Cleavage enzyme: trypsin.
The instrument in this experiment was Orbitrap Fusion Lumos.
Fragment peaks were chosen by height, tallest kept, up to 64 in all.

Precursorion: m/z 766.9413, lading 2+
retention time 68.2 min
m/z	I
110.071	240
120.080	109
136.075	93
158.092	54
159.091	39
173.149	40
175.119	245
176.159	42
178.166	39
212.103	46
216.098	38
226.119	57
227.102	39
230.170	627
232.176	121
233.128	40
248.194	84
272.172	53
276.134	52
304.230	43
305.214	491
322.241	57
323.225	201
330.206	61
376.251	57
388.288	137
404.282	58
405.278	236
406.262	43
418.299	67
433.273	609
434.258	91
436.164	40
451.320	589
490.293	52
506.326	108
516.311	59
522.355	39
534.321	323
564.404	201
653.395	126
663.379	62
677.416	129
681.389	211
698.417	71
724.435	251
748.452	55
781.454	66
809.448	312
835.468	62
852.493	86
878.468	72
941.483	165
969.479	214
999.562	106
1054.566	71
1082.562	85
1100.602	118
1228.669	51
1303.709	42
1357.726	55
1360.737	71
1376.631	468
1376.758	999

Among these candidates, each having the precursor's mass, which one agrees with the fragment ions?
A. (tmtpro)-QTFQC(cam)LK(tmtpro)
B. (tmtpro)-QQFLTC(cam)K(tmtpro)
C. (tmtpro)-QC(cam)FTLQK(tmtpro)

A = (tmtpro)-QTFQC(cam)LK(tmtpro). Counting the matched b and y ions gives 12 for A, 4 for B and 4 for C.

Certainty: very high
Peak labels:
- 433.27: b1
- 451.32: y1
- 305.21: tag ion
- 534.32: b2
- 809.45: b4
- 724.44: y3
- 405.28: a1
- 969.48: b5
- 681.39: b3
- 564.40: y2
- 941.48: a5
- 653.40: a3
- 1100.60: y6
- 120.08: immonium F
- 506.33: a2
- 999.56: y5
- 852.49: y4
- 1082.56: b6
- 1054.57: a6
- 781.45: a4
- 663.38: b3-H2O
- 835.47: y4-NH3
- 516.31: b2-H2O
- 276.13: internal FQ
- 436.16: internal FQC(cam)